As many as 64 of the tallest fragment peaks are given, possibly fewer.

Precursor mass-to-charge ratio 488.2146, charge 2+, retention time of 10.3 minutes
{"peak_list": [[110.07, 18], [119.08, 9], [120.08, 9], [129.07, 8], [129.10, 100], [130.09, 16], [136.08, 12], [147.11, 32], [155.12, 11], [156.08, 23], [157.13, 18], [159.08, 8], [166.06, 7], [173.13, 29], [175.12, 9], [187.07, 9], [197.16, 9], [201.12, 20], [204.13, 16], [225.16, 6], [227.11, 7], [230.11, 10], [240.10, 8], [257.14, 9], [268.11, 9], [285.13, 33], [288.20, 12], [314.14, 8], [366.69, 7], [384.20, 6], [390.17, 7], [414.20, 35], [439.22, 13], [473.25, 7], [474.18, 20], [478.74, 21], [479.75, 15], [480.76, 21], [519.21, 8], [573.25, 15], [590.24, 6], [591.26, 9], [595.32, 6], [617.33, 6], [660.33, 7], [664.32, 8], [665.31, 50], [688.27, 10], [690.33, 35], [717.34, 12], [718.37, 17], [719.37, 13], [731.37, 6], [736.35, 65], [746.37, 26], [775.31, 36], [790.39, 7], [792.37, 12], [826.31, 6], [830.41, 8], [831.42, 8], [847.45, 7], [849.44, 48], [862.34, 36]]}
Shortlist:
#1 LSSDVC(+57.02)SAH - very strong
Theoretical neutral mass: 974.4127 Da | Bond coverage: 8 of 8 | Protein match: Cation-independent mannose-6-phosphate receptor (Igf2r, Q07113) | Species: Mus musculus | Specificity: one end was not made by the enzyme | Residues whose order the peaks leave open: none
Interpreted peaks: 862.34 is y(8), 775.31 is y(7), 173.13 is a(2), 156.08 is y(1), 201.12 is b(2), 474.18 is y(4), 110.07 is Imm-H, 573.25 is y(5), 688.27 is y(6), 314.14 is y(3), 227.11 is y(2)

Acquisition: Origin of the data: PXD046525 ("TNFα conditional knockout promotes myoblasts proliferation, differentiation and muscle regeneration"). Source species: Mus musculus. Recorded for this sample: material: primary myoblasts; genotype: floxed control (Tnf flox); time: 2 days differentiation; extract: cytoplasmic protein fraction. Peptides were produced with trypsin as the protease. Instrument: Orbitrap Exploris 480 (fragmentation by HCD).